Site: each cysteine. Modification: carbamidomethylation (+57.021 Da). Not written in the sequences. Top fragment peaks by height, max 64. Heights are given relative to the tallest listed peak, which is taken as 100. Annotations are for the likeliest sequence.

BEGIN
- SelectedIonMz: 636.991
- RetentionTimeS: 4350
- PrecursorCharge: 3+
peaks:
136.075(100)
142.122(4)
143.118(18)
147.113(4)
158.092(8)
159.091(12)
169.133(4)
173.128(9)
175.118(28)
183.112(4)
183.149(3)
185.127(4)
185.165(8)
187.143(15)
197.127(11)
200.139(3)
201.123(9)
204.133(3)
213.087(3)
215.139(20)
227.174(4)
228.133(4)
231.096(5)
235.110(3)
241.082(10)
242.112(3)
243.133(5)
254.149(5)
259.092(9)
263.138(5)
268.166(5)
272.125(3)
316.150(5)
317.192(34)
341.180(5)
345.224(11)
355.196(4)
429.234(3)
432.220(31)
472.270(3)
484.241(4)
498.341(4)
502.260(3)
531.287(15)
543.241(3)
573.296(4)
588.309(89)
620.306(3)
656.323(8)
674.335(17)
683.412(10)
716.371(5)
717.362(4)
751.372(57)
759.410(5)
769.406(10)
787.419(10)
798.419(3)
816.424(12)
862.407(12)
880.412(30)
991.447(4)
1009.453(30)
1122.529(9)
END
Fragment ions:
  136.075 Y immonium
  158.092 y1-NH3
  175.118 y1
  187.143 a2
  197.127 b2-H2O
  215.139 b2
  227.174 LL internal
  231.096 EE-CO internal
  241.082 EE-H2O internal
  243.133 LE internal
  259.092 EE internal
  268.166 b3-H2O
  272.125 GVD internal
  316.150 SDL internal
  317.192 y3
  355.196 b4-H2O
  429.234 SDLL internal
  432.220 y4
  531.287 y5
  588.309 y6
  656.323 b7-H2O
  674.335 b7
  751.372 y7
  769.406 b8-H2O
  787.419 b8
  862.407 y8-H2O
  880.412 y8
  991.447 y9-H2O
  1009.453 y9
First choice: ITASVSDLLEEYGVDAAR
Probability correct: 99%
Chemical formula: C82H133N21O31
Calculated monoisotopic mass: 1907.9476 Da
Intensity explained: 75%
From protein: L-dopachrome isomerase (PHATRDRAFT_49660, B7GBD1)
Position in protein: 90-107
Species: Phaeodactylum tricornutum
Observed mass: 1907.951 Da
Order not shown by the fragments: I1-T2, A3-D7

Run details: The specimen is from Phaeodactylum tricornutum. Enzymatic digestion was performed using trypsin. Data acquired on Q Exactive Plus.